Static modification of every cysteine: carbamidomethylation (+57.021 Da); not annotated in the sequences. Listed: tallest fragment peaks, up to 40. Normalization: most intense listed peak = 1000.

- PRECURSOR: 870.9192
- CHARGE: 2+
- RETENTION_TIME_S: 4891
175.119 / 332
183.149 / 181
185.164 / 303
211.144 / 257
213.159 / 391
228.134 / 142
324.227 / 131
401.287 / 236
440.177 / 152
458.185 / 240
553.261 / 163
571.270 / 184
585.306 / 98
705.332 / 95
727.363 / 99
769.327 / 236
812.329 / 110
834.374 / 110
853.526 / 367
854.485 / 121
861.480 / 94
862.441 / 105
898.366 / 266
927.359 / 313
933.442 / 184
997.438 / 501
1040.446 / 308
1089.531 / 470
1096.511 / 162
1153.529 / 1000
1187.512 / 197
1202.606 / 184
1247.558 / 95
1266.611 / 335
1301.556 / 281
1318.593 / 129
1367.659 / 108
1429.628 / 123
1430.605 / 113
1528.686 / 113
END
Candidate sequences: {"VIVQNFIDEYCQGR": "99%"}
Modified residues: only the fixed ones
Explained intensity: 26%
Cleavages seen: 7 of 13
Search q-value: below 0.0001
Precursor neutral mass: 1739.824 Da
Order not fixed by the main ion series: V1-I2, V3-Q4, E9-G13
Interpreted peaks:
mz,ion
175.119,y1 +R
812.329,y6
927.359,y7 +D
1040.446,y8 +I
1187.512,y9 +F
1301.556,y10 +N
1528.686,y12 +VQ
213.159,b2 +VI
185.164,a2
Further peaks fit a co-eluting peptide: GTDTTIGVVEGM(+15.99)QFDR (2+, m/z 871.41): y6 769.327, y7 898.366, y8 997.438, y9 1096.511, y10 1153.529, y11 1266.611, y12 1367.659

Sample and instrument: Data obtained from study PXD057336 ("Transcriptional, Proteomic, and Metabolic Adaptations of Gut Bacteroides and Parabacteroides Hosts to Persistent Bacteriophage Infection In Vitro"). The protease used was trypsin. Fragmentation by HCD; spectra measured on Orbitrap Exploris 480.